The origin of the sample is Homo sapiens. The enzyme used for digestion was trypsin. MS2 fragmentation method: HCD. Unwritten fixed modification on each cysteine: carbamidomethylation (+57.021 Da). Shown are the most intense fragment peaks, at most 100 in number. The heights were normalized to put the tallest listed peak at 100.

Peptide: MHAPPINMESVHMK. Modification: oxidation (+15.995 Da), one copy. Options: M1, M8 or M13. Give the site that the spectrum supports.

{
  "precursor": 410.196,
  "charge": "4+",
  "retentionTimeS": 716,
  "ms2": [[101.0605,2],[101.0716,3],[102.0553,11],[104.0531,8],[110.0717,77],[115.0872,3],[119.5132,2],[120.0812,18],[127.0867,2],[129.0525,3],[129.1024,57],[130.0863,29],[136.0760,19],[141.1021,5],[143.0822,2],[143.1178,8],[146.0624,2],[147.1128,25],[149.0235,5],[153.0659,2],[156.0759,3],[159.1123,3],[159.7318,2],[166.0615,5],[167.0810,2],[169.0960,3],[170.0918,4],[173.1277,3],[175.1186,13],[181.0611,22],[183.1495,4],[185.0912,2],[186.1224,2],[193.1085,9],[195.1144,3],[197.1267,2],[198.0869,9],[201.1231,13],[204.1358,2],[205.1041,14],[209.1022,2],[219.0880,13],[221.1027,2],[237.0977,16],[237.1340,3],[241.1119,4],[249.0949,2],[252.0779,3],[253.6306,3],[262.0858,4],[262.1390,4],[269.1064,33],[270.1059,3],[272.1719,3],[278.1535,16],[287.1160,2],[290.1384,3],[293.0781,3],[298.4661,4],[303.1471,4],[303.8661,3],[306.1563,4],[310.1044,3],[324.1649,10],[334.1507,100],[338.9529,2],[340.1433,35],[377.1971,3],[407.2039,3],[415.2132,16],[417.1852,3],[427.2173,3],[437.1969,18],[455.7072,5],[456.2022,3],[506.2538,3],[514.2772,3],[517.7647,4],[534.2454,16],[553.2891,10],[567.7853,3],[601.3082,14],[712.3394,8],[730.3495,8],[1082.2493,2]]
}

The modification is placed on M8, which gives MHAPPINM[Oxidation]ESVHMK. For y2 at 278.1535, y3 at 415.2132 and y5 at 601.3082, M8 gives a match and placement on M13 gives none. M8 accounts for b2 at 269.1064, b3 at 340.1433 and b4 at 437.1969, which M1 cannot do.

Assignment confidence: very strong
Peak annotations: 102.0553 is Imm-E, 104.0531 is Imm-M, 110.0717 is Imm-H, 129.1024 is y1-18, 130.0863 is y1-17, 147.1128 is y1, 241.1119 is a2, 269.1064 is b2, 278.1535 is y2, 306.1563 is internal HAP, 324.1649 is b6(2+), 340.1433 is b3, 415.2132 is y3, 437.1969 is b4, 506.2538 is a5, 514.2772 is y4, 534.2454 is b5, 601.3082 is y5, 712.3394 is y6-18, 730.3495 is y6